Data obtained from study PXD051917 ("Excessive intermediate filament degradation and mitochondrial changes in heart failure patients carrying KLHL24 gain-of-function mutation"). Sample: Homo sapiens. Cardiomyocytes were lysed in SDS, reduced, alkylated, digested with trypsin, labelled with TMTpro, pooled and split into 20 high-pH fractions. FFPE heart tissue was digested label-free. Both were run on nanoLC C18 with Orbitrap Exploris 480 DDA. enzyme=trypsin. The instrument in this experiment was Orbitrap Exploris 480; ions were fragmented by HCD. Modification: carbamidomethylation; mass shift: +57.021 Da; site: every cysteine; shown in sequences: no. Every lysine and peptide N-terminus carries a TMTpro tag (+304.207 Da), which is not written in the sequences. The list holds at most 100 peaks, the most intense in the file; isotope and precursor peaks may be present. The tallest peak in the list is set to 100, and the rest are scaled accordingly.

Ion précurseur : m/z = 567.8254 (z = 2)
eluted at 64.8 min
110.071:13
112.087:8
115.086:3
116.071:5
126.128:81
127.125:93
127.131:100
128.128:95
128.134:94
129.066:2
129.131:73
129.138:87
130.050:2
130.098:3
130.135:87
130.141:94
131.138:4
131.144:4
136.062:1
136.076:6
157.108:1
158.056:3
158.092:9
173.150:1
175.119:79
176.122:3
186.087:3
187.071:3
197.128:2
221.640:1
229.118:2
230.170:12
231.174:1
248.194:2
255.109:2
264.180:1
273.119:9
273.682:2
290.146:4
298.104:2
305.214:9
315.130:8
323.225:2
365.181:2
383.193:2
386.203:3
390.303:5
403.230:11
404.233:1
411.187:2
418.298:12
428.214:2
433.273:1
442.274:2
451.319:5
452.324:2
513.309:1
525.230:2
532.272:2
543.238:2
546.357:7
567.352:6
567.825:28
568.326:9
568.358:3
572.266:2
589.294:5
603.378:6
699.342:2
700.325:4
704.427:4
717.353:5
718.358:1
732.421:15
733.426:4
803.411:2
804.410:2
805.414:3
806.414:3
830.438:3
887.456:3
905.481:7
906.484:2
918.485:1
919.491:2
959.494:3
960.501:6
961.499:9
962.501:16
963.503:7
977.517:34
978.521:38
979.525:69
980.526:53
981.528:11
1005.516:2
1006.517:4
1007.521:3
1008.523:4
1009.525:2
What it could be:
1. LQGEIDR [85%]
2. LQGELDR [10%]
These differ only by I and L, which have the same mass.
Modified residues: only the fixed ones
Molecular formula: C42[13C]7H84N12[15N]2O16
Theoretical neutral mass: 1133.6365 Da
Precursor mass error: -0.2 ppm
Intensity explained: 73%
Bond coverage: 6 of 6
Neutral mass: 1133.636 Da
Residues whose order the peaks leave open: none
Fragment ions for the first candidate:
ion	m/z
immonium R-NH3	112.087
reporter ion	126.128
reporter ion	127.125
reporter ion	127.131
reporter ion	128.128
reporter ion	128.134
reporter ion	129.131
reporter ion	129.138
reporter ion	130.135
reporter ion	130.141
reporter ion	131.138
reporter ion	131.144
y1-H2O	157.108
y1-NH3	158.092
y1	175.119
y1 13C	176.122
y2-NH3	273.119
y2	290.146
cleaved tag	305.214
int QGE	315.130
y3-NH3	386.203
a1	390.303
y3	403.230
y3 13C	404.233
b1	418.298
int QGEI	428.214
y4	532.272
b2	546.357
precursor²⁺	567.825
precursor²⁺ 13C	568.326
y5-NH3	572.266
y5	589.294
b3	603.378
y6-H2O	699.342
y6-NH3	700.325
a4	704.427
y6	717.353
y6 13C	718.358
b4	732.421
b4 13C	733.426